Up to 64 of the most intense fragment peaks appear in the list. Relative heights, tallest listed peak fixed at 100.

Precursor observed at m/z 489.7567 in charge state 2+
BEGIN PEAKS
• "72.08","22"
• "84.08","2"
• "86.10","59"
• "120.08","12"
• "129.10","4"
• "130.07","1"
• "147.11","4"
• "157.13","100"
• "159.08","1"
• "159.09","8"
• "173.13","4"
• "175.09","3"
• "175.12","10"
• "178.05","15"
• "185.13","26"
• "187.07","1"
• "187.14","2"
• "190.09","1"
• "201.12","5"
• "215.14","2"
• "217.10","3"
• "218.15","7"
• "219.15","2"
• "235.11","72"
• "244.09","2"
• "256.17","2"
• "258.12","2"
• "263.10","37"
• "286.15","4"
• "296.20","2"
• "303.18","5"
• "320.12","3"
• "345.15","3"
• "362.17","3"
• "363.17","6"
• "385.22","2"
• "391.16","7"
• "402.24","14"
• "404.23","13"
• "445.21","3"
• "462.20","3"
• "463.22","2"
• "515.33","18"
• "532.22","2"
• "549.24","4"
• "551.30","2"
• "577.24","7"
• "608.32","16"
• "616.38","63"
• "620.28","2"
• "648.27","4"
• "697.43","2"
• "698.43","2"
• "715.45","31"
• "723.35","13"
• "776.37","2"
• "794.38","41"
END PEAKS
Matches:
1) AIADGFWAK [99%]
Monoisotopic mass: 977.4971 Da
Matched intensity: 47%
Backbone bonds with an ion: 7 of 8
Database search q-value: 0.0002
Protein's organism: Amycolatopsis mediterranei
Neutral mass: 977.499 Da
Marked peaks:
BEGIN PEAKS
• "72.08","22" unknown
• "84.08","2" immonium K-NH3
• "86.10","59" immonium L/I
• "120.08","12" immonium F
• "129.10","4" y1-H2O
• "130.07","1" unknown
• "147.11","4" y1
• "157.13","100" a2
• "159.08","1" internal AD-CO
• "159.09","8" immonium W
• "173.13","4" unknown
• "175.09","3" unknown
• "175.12","10" unknown
• "178.05","15" unknown
• "185.13","26" b2
• "187.07","1" internal AD
• "187.14","2" unknown
• "190.09","1" unknown
• "201.12","5" y2-NH3
• "215.14","2" unknown
• "217.10","3" unknown
• "218.15","7" y2
• "219.15","2" unknown
• "235.11","72" unknown
• "244.09","2" internal ADG
• "256.17","2" b3
• "258.12","2" internal WA
• "263.10","37" unknown
• "286.15","4" unknown
• "296.20","2" unknown
• "303.18","5" unknown
• "320.12","3" internal DGF
• "345.15","3" unknown
• "362.17","3" unknown
• "363.17","6" unknown
• "385.22","2" unknown
• "391.16","7" unknown
• "402.24","14" unknown
• "404.23","13" y3
• "445.21","3" unknown
• "462.20","3" unknown
• "463.22","2" unknown
• "515.33","18" unknown
• "532.22","2" unknown
• "549.24","4" unknown
• "551.30","2" y4
• "577.24","7" unknown
• "608.32","16" y5
• "616.38","63" unknown
• "620.28","2" unknown
• "648.27","4" unknown
• "697.43","2" unknown
• "698.43","2" unknown
• "715.45","31" unknown
• "723.35","13" y6
• "776.37","2" y7-H2O
• "794.38","41" y7
END PEAKS
Apparently also in the isolation window: DFVTLVQR/2 at m/z 489.27, with y1 175.12, b2 263.10, y2 303.18, b3 362.17, y3 402.24, b4 463.22, y4 515.33, y5 616.38, y6 715.45

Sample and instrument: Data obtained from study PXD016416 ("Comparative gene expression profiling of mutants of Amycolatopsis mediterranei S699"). The sample was prepared from Amycolatopsis mediterranei S699. Sample details: material: cells. Digest: trypsin. What were the spectra measured on? Q Exactive.